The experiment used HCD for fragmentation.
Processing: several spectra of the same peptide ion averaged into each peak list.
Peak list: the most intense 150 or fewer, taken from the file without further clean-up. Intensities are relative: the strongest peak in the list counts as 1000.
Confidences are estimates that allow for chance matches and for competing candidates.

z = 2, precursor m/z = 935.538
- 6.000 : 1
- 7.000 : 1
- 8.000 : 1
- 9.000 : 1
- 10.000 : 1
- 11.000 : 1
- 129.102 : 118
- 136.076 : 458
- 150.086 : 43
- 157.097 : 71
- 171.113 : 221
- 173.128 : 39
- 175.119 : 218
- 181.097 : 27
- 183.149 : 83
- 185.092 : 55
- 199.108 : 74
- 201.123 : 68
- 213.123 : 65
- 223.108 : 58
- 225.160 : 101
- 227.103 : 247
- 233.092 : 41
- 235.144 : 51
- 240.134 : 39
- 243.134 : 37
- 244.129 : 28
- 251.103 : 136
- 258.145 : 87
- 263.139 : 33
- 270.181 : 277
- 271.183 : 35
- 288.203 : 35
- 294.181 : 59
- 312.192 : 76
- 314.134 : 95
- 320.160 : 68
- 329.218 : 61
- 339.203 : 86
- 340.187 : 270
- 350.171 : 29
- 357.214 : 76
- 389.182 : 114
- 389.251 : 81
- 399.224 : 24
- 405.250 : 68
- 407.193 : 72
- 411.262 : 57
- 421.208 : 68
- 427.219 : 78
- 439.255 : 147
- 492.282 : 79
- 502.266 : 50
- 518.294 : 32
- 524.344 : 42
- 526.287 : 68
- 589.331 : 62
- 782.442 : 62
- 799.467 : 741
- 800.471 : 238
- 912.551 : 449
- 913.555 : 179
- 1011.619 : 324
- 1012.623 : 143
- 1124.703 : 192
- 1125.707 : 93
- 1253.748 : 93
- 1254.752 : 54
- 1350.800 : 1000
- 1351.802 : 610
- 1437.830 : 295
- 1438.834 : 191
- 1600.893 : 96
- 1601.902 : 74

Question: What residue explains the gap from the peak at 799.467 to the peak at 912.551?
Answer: It works out to 113.084, which fits leucine or isoleucine (L/I) (residue mass 113.084).

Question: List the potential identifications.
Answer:
1. IGVYSPELVLPIAETLR: 99%

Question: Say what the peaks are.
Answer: 1350.80 = y12 | 799.47 = y7 | 1351.80 = y12+i | 136.08 = imm(Y) | 912.55 = y8 | 1011.62 = y9 | 1437.83 = y13 | 270.18 = b3 | 340.19 = internal-PEL | 227.10 = internal-PE | 800.47 = y7+i | 171.11 = b2 | 175.12 = y1 | 1124.70 = y10 | 1438.83 = y13+i | 913.56 = y8+i | 439.26 = internal-PELV | 1012.62 = y9+i | 251.10 = internal-YS | 129.10 = internal-GV-CO | 1600.89 = y14 | 314.13 = internal-SPE | 1253.75 = y11 | 1125.71 = y10+i | 389.25 = y3 | 427.22 = internal-SPEL | 199.11 = internal-PE-CO | 1601.90 = y14+i | 407.19 = internal-GVYS | 157.10 = internal-GV | 320.16 = internal-GVY | 589.33 = y5 | 782.44 = y7-NH3 | 223.11 = internal-YS-CO | 185.09 = internal-SP | 1254.75 = y11+i | 235.14 = internal-VY-CO | 502.27 = b5-H2O | 233.09 = internal-YS-H2O | 243.13 = internal-EL | 271.18 = b3+i | 288.20 = y2 | 263.14 = internal-VY | 518.29 = y4 | 350.17 = internal-VYS

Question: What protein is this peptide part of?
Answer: Bifunctional protein TrpGD (trpGD, P00904), residues 390 to 406.

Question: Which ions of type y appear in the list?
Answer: y1, y2, y3, y4, y5, y7, y8, y9, y10, y11, y12, y13 and y14.

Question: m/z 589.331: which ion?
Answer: The m/z 589.331 peak is y5, meaning the last 5 residues (AETLR), charge 1+.

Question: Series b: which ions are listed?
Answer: b2 and b3.